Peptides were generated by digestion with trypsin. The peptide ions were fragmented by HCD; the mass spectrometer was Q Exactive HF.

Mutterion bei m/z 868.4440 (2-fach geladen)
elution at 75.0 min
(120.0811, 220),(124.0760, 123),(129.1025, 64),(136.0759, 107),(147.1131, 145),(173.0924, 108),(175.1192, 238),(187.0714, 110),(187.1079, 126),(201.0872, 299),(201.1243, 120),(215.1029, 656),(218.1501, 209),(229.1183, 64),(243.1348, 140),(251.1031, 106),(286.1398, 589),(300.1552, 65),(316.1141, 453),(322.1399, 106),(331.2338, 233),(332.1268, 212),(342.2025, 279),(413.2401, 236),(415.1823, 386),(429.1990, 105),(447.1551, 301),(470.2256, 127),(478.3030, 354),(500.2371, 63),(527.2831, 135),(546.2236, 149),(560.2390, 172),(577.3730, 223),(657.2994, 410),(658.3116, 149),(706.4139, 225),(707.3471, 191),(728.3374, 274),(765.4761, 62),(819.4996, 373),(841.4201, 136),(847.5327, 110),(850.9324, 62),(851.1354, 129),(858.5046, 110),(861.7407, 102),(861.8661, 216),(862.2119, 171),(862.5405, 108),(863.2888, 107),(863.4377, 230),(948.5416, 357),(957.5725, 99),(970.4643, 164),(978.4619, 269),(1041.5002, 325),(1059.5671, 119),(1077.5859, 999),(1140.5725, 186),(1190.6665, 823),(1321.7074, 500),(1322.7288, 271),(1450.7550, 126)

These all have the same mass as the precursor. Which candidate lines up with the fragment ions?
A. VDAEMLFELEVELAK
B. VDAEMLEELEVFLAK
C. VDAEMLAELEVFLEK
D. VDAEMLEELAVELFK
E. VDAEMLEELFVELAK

Final answer: B, VDAEMLEELEVFLAK.

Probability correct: 99%
Annotation: y1 +K (147.1131), y2 +A (218.1501), y3 +L (331.2338), y4 +F (478.3030), y5 +V (577.3730), y6 +E (706.4139), y7 +L (819.4996), y8 +E (948.5416), y9 +E (1077.5859), y10 +L (1190.6665), y11 +M (1321.7074), y12 +E (1450.7550), b2 +VD (215.1029), b3 +A (286.1398), b4 +E (415.1823), b5 +M (546.2236), y1-H2O (129.1025), y2-NH3 (201.1243), y9-H2O (1059.5671), a2 (187.1079), internal AE-CO (173.0924), internal DA (187.0714), internal AE (201.0872), internal EV (229.1183), internal LE (243.1348), internal DAE (316.1141), internal AEM (332.1268), internal LEV (342.2025), internal DAEM (447.1551), immonium F (120.0811)